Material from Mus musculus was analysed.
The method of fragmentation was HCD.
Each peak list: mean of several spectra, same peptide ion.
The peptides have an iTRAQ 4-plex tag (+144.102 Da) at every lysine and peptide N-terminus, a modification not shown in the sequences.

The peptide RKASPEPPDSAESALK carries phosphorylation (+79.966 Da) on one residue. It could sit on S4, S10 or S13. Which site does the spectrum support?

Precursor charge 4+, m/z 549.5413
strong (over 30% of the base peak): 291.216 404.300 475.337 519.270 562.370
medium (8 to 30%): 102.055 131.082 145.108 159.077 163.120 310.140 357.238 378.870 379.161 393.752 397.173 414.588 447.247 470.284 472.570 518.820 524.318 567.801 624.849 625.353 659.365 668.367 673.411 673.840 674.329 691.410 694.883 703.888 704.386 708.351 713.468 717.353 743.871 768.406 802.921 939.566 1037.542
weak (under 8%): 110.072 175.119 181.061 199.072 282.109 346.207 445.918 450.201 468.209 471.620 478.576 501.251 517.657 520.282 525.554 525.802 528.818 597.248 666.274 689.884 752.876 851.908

The modification must be on S4, not on S10, to fit b6^2+ at 519.270, b9^2+ at 673.840 and b6 at 1037.542. With the modification on S4 there is a fit to b6^2+ at 519.270, y4 at 562.370 and b6 at 1037.542; with it on S13 there is not. The site of modification is S4; the peptide is RKAS[Phospho]PEPPDSAESALK.

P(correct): 99%
Peak identities:
imm(E): 102.055
int(SA-CO): 131.082
intact tag: 145.108
int(SA): 159.077
y1: 291.216
int(PPD): 310.140
y5^2+: 346.207
b4-H3PO4^2+: 357.238
b7^3+: 378.870
int(PPDS): 397.173
y2: 404.300
int(PPDSA): 468.209
b6-H3PO4^2+: 470.284
y3: 475.337
b10^3+: 478.576
b6^2+: 519.270
y4: 562.370
b7^2+: 567.801
int(PPDSAE): 597.248
b9-H3PO4^2+: 624.849
b9-H3PO4^2+ isotope: 625.353
b10-H3PO4^2+: 668.367
b9^2+: 673.840
y5: 691.410
b11-H3PO4^2+: 703.888
b11-H3PO4^2+ isotope: 704.386
b10-H2O^2+: 708.351
b4-H3PO4: 713.468
b10^2+: 717.353
b11-H2O^2+: 743.871
b11^2+: 752.876
b12-H3PO4^2+: 768.406
b13-H2O^2+: 851.908
b6-H3PO4: 939.566
b6: 1037.542